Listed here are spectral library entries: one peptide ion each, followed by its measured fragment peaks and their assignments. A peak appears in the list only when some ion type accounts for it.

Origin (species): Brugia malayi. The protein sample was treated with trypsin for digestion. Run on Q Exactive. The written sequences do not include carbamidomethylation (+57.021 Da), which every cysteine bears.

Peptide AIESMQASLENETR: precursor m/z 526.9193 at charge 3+
101.071 ... 21 <immonium Q>,
102.055 ... 20 <immonium E>,
104.053 ... 27 <immonium M>,
112.087 ... 4 <immonium R-NH3>,
157.134 ... 100 <a2>,
158.092 ... 15 <y1-NH3>,
173.129 ... 23 <int SL-CO>,
175.119 ... 32 <y1>,
185.129 ... 37 <b2>,
189.087 ... 10 <int ES-CO>,
199.071 ... 16 <int ES-H2O>,
200.103 ... 7 <int QA>,
201.123 ... 11 <int SL>,
215.139 ... 10 <int IE-CO>,
216.098 ... 5 <int EN-CO>,
217.082 ... 9 <int ES>,
226.082 ... 5 <int EN-H2O>,
232.111 ... 9 <int MQ-CO>,
243.134 ... 9 <int IE>,
244.092 ... 6 <int EN>,
259.140 ... 8 <y2-NH3>,
260.106 ... 12 <int MQ>,
276.167 ... 39 <y2>,
314.171 ... 7 <b3>,
347.138 ... 8 <int SMQ>,
383.192 ... 7 <b4-H2O>,
401.203 ... 6 <b4>,
405.210 ... 8 <y3>,
502.225 ... 6 <y4-NH3>,
514.232 ... 7 <b5-H2O>,
519.252 ... 42 <y4>,
630.283 ... 11 <y5-H2O>,
631.269 ... 5 <y5-NH3>,
648.295 ... 58 <y5>,
660.301 ... 4 <b6>,
731.333 ... 5 <b7>,
761.378 ... 23 <y6>,
848.411 ... 29 <y7>,
901.433 ... 6 <y8-H2O>,
919.448 ... 22 <y8>
Assignment confidence: secure

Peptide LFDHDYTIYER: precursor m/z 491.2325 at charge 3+
102.055 ... 12 <immonium E>,
110.071 ... 100 <immonium H>,
120.081 ... 52 <immonium F>,
136.075 ... 81 <immonium Y>,
158.092 ... 10 <y1-NH3>,
175.118 ... 59 <y1>,
187.143 ... 21 <int TI-CO>,
215.138 ... 8 <int TI>,
225.097 ... 9 <int DH-CO>,
233.164 ... 14 <a2>,
234.116 ... 6 <y3++>,
253.092 ... 49 <int DH>,
265.117 ... 13 <int YT>,
286.151 ... 5 <y2-H2O>,
287.134 ... 8 <y2-NH3>,
293.112 ... 5 <int YE>,
304.160 ... 21 <y2>,
368.119 ... 14 <int DHD>,
400.159 ... 8 <int FDH>,
450.197 ... 10 <y3-NH3>,
467.223 ... 86 <y3>,
515.186 ... 14 <int FDHD>,
548.754 ... 12 <y8++>,
580.306 ... 35 <y4>,
597.261 ... 5 <y9-H2O++>,
606.268 ... 18 <y9++>,
628.271 ... 12 <b5>,
670.793 ... 5 <y10-H2O++>,
679.802 ... 31 <y10++>,
681.351 ... 15 <y5>,
791.330 ... 8 <b6>,
844.414 ... 12 <y6>,
874.369 ... 19 <b7-H2O>,
892.380 ... 19 <b7>,
959.446 ... 18 <y7>
Assignment confidence: secure

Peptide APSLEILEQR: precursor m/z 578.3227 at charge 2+
101.071 ... 10 <immonium Q>,
102.055 ... 12 <immonium E>,
112.087 ... 9 <immonium R-NH3>,
141.102 ... 61 <a2>,
157.097 ... 22 <int PS-CO>,
158.092 ... 11 <y1-NH3>,
167.081 ... 21 <int PS-H2O>,
169.097 ... 52 <b2>,
173.128 ... 32 <int SL-CO>,
175.119 ... 39 <y1>,
185.092 ... 32 <int PS>,
201.123 ... 26 <int SL>,
215.139 ... 23 <int LE-CO>,
227.175 ... 8 <int IL>,
238.118 ... 19 <b3-H2O>,
243.133 ... 25 <int LE>,
256.128 ... 26 <b3>,
280.165 ... 13 <int PSL-H2O>,
286.151 ... 16 <y2-NH3>,
298.175 ... 10 <int PSL>,
303.177 ... 49 <y2>,
330.166 ... 22 <int SLE>,
341.217 ... 13 <a4>,
351.202 ... 10 <b4-H2O>,
369.214 ... 14 <b4>,
427.218 ... 14 <int PSLE>,
432.220 ... 29 <y3>,
485.271 ... 7 <y8-H2O++>,
498.254 ... 19 <b5>,
542.802 ... 92 <y9++>,
545.303 ... 48 <y4>,
569.316 ... 11 <p-H2O++>,
611.338 ... 9 <b6>,
658.386 ... 72 <y5>,
787.429 ... 76 <y6>,
900.512 ... 38 <y7>,
987.545 ... 100 <y8>
Assignment confidence: secure

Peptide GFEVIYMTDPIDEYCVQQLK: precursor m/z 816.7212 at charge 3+
102.055 ... 16 <immonium E>,
104.053 ... 10 <immonium M>,
120.081 ... 59 <immonium F>,
129.102 ... 9 <y1-H2O>,
130.086 ... 10 <y1-NH3>,
133.043 ... 10 <immonium C(cam)>,
136.075 ... 60 <immonium Y>,
147.113 ... 19 <y1>,
177.102 ... 100 <a2>,
183.149 ... 26 <int PI-CO>,
185.165 ... 6 <int VI-CO>,
201.123 ... 11 <int EV-CO>,
205.097 ... 83 <b2>,
211.144 ... 6 <int PI>,
213.087 ... 6 <int DP>,
213.159 ... 6 <int VI>,
217.081 ... 9 <int TD>,
228.134 ... 6 <int VQ>,
229.118 ... 11 <int EV>,
232.111 ... 12 <int CV-CO>,
245.076 ... 15 <int DE>,
249.159 ... 12 <int IY-CO>,
257.123 ... 8 <int QQ>,
260.106 ... 6 <int CV>,
260.196 ... 9 <y2>,
267.116 ... 16 <int YM-CO>,
277.154 ... 11 <int IY>,
295.110 ... 10 <int YM>,
324.101 ... 8 <int YC>,
326.170 ... 28 <int DPI>,
334.139 ... 64 <b3>,
356.192 ... 6 <int VQQ>,
370.244 ... 7 <y3-H2O>,
371.228 ... 9 <y3-NH3>,
388.165 ... 8 <int CVQ>,
388.254 ... 9 <y3>,
408.139 ... 6 <int DEY>,
433.207 ... 33 <b4>,
455.213 ... 8 <int PIDE>,
498.302 ... 6 <y4-H2O>,
499.284 ... 12 <y4-NH3>,
511.185 ... 9 <int YMTD>,
516.313 ... 15 <y4>,
546.292 ... 18 <b5>,
615.380 ... 12 <y5>,
696.843 ... 29 <y11++>,
709.351 ... 8 <b6>,
754.355 ... 6 <y12++>,
754.855 ... 6 <y12++ 13C>,
775.412 ... 26 <y6>,
938.474 ... 19 <y7>,
951.934 ... 8 <y15++>,
952.432 ... 15 <y15++ 13C>,
1067.518 ... 11 <y8>,
1182.543 ... 33 <y9>,
1392.677 ... 18 <y11>
Assignment confidence: secure